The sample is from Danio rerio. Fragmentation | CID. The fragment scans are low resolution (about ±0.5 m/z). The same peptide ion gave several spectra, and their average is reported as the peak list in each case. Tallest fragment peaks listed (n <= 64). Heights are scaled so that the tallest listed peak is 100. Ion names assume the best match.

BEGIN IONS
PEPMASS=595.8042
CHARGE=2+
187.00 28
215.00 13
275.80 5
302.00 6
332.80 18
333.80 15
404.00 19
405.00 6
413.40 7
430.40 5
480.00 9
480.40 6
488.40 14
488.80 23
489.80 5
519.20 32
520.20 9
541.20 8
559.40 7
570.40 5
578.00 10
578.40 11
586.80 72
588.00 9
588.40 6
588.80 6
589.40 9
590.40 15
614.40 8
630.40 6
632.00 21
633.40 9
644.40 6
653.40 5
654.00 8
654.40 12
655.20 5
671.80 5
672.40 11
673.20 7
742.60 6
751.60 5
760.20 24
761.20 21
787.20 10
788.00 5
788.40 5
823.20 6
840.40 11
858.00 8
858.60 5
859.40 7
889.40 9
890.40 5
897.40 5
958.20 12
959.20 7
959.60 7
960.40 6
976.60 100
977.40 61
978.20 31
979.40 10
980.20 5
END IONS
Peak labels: 332.80: y3, 404.00: y4, 519.20: y5, 632.00: y6, 760.20: y7, 889.40: y8, 976.60: y9, 488.80: y9^2, 215.00: b2, 302.00: b3, 672.40: b6, 787.20: b7, 958.20: y9-H2O, 541.20: b5-H2O, 897.40: b9-H2O, 187.00: a2, 586.80: precursor-H2O^2, 405.00: y4 M+1, 520.20: y5 M+1, 890.40: y8 M+1, 977.40: y9 M+1
Possible sequences:
* TISEQLDAGTR, 99%
Molecular formula: C48H83N15O20
Theoretical neutral mass: 1189.5939 Da
Order taken from the database: T1-I2, G9-R11